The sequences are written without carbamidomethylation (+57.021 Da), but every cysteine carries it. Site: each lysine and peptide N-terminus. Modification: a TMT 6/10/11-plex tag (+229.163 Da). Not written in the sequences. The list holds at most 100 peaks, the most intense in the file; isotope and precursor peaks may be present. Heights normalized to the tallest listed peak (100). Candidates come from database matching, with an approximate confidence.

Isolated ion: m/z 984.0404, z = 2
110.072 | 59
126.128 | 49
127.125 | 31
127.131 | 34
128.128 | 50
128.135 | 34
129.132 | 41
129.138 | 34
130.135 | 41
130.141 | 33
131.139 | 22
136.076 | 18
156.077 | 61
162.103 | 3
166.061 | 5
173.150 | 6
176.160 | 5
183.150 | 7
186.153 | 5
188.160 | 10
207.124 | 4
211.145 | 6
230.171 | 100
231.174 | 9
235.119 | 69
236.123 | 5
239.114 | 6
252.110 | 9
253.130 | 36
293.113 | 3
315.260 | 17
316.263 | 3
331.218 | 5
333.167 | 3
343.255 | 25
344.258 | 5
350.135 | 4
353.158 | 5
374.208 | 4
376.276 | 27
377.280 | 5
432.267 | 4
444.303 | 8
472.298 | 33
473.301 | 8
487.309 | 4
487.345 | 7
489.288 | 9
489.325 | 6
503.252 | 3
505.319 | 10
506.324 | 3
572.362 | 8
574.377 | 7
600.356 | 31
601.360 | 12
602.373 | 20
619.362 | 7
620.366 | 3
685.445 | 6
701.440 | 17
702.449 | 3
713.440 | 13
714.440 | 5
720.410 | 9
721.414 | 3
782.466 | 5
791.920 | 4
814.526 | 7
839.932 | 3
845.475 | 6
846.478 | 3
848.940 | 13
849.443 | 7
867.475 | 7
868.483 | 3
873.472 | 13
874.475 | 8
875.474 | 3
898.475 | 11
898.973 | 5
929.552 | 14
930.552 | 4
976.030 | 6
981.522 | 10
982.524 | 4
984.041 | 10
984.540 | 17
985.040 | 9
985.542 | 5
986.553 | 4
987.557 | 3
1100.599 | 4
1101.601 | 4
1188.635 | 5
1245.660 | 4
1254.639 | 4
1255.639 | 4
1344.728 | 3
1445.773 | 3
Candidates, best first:
* LEQLCINFTNEK (near certain)
Modifications: only the fixed ones; Elemental formula: C81[13C]8H145N19[15N]2O26S; Theoretical neutral mass: 1966.0599 Da; Precursor error: +3.2 ppm; Matched intensity: 62%; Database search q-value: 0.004; Termini: one end was not made by the enzyme; Residues whose order the peaks leave open: none
Interpreted peaks: 230.171 is whole tag, 128.128 is reporter ion, 126.128 is reporter ion, 129.132 is reporter ion, 130.135 is reporter ion, 128.135 is reporter ion, 129.138 is reporter ion, 127.131 is reporter ion, 130.141 is reporter ion, 472.298 is b2, 600.356 is b3, 127.125 is reporter ion, 376.276 is y1, 343.255 is b1, 131.139 is reporter ion, 315.260 is a1, 984.540 is parent^2+ isotope, 873.472 is b5, 713.440 is b4, 601.360 is b3 isotope, 981.522 is y6, 505.319 is y2, 984.041 is parent^2+, 720.410 is y4, 231.174 is whole tag isotope, 985.040 is parent^2+ 2nd isotope, 572.362 is a3, 473.301 is b2 isotope, 874.475 is b5 isotope, 444.303 is a2, 867.475 is y5, 619.362 is y3, 845.475 is a5, 685.445 is a4, 985.542 is parent^2+ 3rd isotope, 714.440 is b4 isotope, 377.280 is y1 isotope, 344.258 is b1 isotope, 982.524 is y6 isotope, 1100.599 is b7, 1101.601 is b7 isotope, 1254.639 is y8, 487.309 is y2-18, 1255.639 is y8 isotope, 868.483 is y5 isotope, 316.263 is a1 isotope, 721.414 is y4 isotope, 875.474 is b5 2nd isotope, 506.324 is y2 isotope, 846.478 is a5 isotope, 620.366 is y3 isotope

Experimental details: Taxonomy: Mus musculus. Sample conditions: strain: C57BL/6 background; material: tibialis anterior muscle; health: mixed: healthy and Duchenne muscular dystrophy models; time: 16 weeks of age; multiplexed genotypes: wild type, mdx, mdx52 (3 mice each); fraction: IEF fraction 51. Digested with trypsin. MS instrument: Q Exactive | fragmentation: HCD.